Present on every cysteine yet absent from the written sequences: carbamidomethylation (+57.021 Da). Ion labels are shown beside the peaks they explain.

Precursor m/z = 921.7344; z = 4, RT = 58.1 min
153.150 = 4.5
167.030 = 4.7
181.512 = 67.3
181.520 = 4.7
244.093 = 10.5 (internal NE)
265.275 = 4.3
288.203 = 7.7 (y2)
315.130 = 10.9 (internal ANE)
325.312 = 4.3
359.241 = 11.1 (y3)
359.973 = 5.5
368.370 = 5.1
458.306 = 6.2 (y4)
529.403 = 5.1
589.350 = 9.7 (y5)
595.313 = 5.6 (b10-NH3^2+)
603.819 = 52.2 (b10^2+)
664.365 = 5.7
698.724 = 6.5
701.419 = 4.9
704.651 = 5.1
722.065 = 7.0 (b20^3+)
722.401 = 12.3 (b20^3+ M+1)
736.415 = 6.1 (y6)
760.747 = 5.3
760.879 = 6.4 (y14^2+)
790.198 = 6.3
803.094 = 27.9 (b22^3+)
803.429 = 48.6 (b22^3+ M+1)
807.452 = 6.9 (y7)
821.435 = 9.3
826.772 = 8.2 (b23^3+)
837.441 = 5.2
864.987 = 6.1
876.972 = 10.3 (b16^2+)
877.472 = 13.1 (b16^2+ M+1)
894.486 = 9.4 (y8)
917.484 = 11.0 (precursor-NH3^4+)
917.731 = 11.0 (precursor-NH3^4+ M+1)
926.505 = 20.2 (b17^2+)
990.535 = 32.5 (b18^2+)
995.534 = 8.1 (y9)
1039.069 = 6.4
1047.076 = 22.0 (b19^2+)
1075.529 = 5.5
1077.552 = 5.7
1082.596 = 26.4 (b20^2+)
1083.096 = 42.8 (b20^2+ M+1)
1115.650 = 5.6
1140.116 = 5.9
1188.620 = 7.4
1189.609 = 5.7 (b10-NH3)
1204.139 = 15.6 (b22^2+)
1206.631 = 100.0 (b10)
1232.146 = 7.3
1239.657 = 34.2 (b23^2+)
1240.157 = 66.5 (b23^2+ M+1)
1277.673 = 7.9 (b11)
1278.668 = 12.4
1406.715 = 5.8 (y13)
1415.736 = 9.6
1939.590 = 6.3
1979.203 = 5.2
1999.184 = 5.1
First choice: WLGLNSHVLWAHPAAVVQLANEAPNTSAFMVALR (firm)
Chemical formula: C169H259N47O44S
Precursor error: -3.0 ppm
Bond coverage: 18 of 33
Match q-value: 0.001
Protein: Nephrocystin 3-like N-terminal domain-containing protein (CHLRE_12g512750v5, A0A2K3D2H6)
Position in protein: 1241-1274
Observed mass: 3682.908 Da

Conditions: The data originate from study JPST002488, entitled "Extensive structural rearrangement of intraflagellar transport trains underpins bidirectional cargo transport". organism=Chlamydomonas reinhardtii. The sample: strain: CC-4422 (dhc1b-3, mt+); genotype: dhc1b-3 temperature-sensitive dynein-2 heavy chain mutant; material: cilia; treatment: 34 °C for 10 hours, in situ DSSO cross-linking; medium: Tris-acetate-phosphate (TAP); extract: DSSO cross-linked peptides, size exclusion chromatography fraction; fraction: SEC A3. Digest: trypsin. The data come from Orbitrap Eclipse.